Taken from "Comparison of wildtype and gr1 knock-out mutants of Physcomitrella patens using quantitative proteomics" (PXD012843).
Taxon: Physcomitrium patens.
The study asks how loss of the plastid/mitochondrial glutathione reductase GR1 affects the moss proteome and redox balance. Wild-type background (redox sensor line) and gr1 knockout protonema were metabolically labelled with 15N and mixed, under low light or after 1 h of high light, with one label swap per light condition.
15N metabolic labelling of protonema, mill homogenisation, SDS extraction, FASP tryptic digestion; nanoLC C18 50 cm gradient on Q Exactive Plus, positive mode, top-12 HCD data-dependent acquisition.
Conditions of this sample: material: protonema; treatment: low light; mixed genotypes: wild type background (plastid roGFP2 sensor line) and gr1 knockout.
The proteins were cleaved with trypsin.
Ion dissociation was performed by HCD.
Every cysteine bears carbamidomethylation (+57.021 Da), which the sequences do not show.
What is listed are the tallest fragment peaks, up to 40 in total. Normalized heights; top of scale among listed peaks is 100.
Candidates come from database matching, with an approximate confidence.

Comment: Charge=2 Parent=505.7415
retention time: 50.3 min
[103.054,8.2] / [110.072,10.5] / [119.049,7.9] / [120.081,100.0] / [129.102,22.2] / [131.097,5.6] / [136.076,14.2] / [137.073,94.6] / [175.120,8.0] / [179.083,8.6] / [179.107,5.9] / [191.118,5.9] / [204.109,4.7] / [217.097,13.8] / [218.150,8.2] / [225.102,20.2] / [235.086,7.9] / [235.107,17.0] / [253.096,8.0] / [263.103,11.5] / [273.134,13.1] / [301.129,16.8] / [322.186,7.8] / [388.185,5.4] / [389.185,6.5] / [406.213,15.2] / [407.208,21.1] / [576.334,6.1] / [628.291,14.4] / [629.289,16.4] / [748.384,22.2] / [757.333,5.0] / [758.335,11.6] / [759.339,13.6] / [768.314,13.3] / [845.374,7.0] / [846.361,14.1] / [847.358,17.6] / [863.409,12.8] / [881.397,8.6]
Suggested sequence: FDGDSATVAK
How sure: fairly confident
Competing matches: none
Elemental formula: C43H67N11O17
Calculated mass: 1009.4716 Da
Precursor error: -3.2 ppm
Bonds covered: 4 of 9
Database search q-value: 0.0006
From protein: Rhodanese domain-containing protein (LOC112287651, A9SUK7)
Taxon: Physcomitrium patens
Matched peaks:
[103.054,8.2] (unassigned) / [110.072,10.5] (unassigned) / [119.049,7.9] (unassigned) / [120.081,100.0] (imm(F)) / [129.102,22.2] (y1-H2O) / [131.097,5.6] (unassigned) / [136.076,14.2] (unassigned) / [137.073,94.6] (unassigned) / [175.120,8.0] (unassigned) / [179.083,8.6] (unassigned) / [179.107,5.9] (unassigned) / [191.118,5.9] (unassigned) / [204.109,4.7] (unassigned) / [217.097,13.8] (unassigned) / [218.150,8.2] (y2) / [225.102,20.2] (unassigned) / [235.086,7.9] (unassigned) / [235.107,17.0] (a2) / [253.096,8.0] (unassigned) / [263.103,11.5] (b2) / [273.134,13.1] (unassigned) / [301.129,16.8] (unassigned) / [322.186,7.8] (unassigned) / [388.185,5.4] (unassigned) / [389.185,6.5] (unassigned) / [406.213,15.2] (unassigned) / [407.208,21.1] (unassigned) / [576.334,6.1] (y6) / [628.291,14.4] (unassigned) / [629.289,16.4] (unassigned) / [748.384,22.2] (y8) / [757.333,5.0] (unassigned) / [758.335,11.6] (unassigned) / [759.339,13.6] (unassigned) / [768.314,13.3] (unassigned) / [845.374,7.0] (unassigned) / [846.361,14.1] (b9-H2O) / [847.358,17.6] (unassigned) / [863.409,12.8] (y9) / [881.397,8.6] (unassigned)